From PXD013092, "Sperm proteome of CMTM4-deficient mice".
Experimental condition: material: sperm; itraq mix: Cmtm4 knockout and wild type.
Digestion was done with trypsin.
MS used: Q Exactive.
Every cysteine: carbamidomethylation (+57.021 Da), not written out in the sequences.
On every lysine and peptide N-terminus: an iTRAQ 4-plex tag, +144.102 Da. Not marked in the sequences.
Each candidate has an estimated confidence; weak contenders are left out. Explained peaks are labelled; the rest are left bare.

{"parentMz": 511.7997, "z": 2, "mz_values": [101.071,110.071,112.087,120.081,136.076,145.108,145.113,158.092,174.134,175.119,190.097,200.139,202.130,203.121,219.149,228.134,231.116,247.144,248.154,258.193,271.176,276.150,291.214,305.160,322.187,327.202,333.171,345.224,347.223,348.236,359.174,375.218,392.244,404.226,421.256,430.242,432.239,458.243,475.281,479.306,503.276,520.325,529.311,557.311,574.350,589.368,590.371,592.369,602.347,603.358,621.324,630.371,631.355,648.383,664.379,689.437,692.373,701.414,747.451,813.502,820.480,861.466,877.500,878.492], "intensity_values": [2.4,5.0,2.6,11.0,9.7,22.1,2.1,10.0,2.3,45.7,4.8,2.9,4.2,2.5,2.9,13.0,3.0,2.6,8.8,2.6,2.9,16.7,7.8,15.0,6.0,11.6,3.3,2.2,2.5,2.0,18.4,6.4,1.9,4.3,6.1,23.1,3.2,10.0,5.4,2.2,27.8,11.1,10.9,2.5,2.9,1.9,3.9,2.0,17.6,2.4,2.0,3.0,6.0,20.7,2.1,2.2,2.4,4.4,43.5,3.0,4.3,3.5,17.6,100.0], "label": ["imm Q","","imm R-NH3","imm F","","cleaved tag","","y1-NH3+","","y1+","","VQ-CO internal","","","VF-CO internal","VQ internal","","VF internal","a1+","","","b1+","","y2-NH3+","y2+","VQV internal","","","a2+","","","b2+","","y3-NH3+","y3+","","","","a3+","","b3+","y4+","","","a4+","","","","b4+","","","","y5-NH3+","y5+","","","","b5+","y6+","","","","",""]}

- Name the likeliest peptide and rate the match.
  MVQVVFR
Assignment confidence: high

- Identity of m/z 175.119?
  The peak at m/z 175.119 is y1+: the last residue (R), charge 1+.

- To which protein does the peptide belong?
  Lysophosphatidic acid phosphatase type 6 (Acp6, Q8BP40), residues 45 to 51.